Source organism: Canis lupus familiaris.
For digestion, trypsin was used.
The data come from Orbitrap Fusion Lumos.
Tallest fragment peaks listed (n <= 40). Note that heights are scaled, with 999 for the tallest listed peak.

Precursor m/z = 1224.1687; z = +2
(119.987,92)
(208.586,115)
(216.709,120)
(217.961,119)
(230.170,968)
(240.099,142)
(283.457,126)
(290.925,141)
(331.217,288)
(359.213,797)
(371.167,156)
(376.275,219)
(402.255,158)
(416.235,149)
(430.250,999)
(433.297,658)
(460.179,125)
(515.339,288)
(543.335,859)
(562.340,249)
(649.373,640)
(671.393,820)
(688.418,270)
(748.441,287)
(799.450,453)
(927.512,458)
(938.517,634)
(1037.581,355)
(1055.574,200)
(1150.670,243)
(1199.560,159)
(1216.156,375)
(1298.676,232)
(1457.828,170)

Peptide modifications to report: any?
Affirmative: a TMT 6/10/11-plex tag on the N-terminus, oxidation to kynurenine on W12 and a TMT 6/10/11-plex tag on K17.

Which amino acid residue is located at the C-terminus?
Lysine (K)

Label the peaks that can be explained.
376.275 y1+, 433.297 y2+, 562.340 y3+, 649.373 y4+, 748.441 y5+, 938.517 y6+, 1037.581 y7+, 1150.670 y8+, 359.213 b1+, 430.250 b2+, 543.335 b3+, 671.393 b4+, 799.450 b5+, 927.512 b6+, 1055.574 b7+, 331.217 a1+, 402.255 a2+, 515.339 a3+, 371.167 internal QQN, 230.170 intact tag

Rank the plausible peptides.
* [TMT6plex]-EAIQQQQNQLVW[Trp->Kynurenin]VSEGK[TMT6plex] - very likely

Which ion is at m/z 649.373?
The ion at m/z 649.373 is y4+, corresponding to the last 4 residues (SEGK), charge 1+.

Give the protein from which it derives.
Tight junction protein 1 (TJP1, O97758), residues 787 to 803.

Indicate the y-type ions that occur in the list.
y1, y2, y3, y4, y5, y6, y7 and y8.

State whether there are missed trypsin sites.
Zero missed sites.